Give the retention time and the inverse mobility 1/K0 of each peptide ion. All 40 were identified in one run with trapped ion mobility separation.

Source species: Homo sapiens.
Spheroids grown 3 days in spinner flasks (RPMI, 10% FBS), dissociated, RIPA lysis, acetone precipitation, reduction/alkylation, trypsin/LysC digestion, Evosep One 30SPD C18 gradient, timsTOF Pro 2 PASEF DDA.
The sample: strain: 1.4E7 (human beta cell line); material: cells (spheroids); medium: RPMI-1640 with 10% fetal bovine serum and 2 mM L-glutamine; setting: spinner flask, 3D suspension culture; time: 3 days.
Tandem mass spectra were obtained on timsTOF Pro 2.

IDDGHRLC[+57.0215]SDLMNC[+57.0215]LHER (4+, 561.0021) RT 27.6 min; 1/K0 = 0.838
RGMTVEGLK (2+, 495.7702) RT 12.4 min; 1/K0 = 0.820
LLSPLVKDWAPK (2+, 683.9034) RT 31.9 min; 1/K0 = 1.015
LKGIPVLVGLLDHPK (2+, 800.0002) RT 37.8 min; 1/K0 = 1.127
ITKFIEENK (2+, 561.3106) RT 13.6 min; 1/K0 = 0.886
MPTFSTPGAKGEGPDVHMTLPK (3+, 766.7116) RT 27.7 min; 1/K0 = 0.988
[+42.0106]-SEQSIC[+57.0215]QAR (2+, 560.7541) RT 11.9 min; 1/K0 = 0.859
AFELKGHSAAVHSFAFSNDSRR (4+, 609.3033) RT 19.5 min; 1/K0 = 0.880
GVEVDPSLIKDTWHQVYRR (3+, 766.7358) RT 32.5 min; 1/K0 = 0.980
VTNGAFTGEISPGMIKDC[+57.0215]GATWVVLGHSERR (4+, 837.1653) RT 34.0 min; 1/K0 = 1.060
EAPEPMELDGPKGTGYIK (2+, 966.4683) RT 23.8 min; 1/K0 = 1.122
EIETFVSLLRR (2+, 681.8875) RT 36.1 min; 1/K0 = 0.982
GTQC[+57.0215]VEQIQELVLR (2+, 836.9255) RT 35.6 min; 1/K0 = 1.059
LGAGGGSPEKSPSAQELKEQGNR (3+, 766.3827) RT 10.4 min; 1/K0 = 1.005
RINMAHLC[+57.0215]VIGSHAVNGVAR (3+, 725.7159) RT 22.7 min; 1/K0 = 0.991
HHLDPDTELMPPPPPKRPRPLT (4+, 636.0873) RT 19.4 min; 1/K0 = 0.921
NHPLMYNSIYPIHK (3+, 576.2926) RT 23.4 min; 1/K0 = 0.844
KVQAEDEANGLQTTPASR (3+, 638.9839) RT 11.2 min; 1/K0 = 0.894
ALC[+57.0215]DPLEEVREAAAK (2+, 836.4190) RT 31.6 min; 1/K0 = 1.071
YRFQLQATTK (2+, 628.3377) RT 18.6 min; 1/K0 = 0.921
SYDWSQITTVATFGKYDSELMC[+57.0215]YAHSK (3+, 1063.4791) RT 40.4 min; 1/K0 = 1.222
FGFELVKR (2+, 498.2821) RT 26.3 min; 1/K0 = 0.835
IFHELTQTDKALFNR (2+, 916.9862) RT 25.3 min; 1/K0 = 1.140
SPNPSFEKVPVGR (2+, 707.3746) RT 17.0 min; 1/K0 = 0.967
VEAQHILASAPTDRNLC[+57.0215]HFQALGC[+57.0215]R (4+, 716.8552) RT 26.7 min; 1/K0 = 0.935
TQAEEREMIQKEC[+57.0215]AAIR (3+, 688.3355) RT 17.6 min; 1/K0 = 0.892
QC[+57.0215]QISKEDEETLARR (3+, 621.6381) RT 11.4 min; 1/K0 = 0.851
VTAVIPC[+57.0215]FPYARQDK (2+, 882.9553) RT 30.5 min; 1/K0 = 1.117
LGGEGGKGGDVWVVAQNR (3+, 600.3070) RT 22.0 min; 1/K0 = 0.894
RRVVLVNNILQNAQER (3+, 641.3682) RT 23.9 min; 1/K0 = 0.834
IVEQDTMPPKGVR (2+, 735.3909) RT 12.3 min; 1/K0 = 1.005
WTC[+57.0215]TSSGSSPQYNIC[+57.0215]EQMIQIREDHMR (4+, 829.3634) RT 32.1 min; 1/K0 = 0.942
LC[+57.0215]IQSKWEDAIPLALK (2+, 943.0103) RT 37.7 min; 1/K0 = 1.213
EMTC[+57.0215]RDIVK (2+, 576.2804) RT 10.0 min; 1/K0 = 0.856
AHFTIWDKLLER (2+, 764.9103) RT 34.8 min; 1/K0 = 1.044
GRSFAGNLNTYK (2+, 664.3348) RT 14.5 min; 1/K0 = 0.927
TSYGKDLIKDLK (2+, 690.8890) RT 20.3 min; 1/K0 = 1.001
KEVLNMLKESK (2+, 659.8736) RT 14.7 min; 1/K0 = 0.974
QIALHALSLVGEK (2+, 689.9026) RT 30.5 min; 1/K0 = 0.999
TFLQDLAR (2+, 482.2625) RT 30.9 min; 1/K0 = 0.832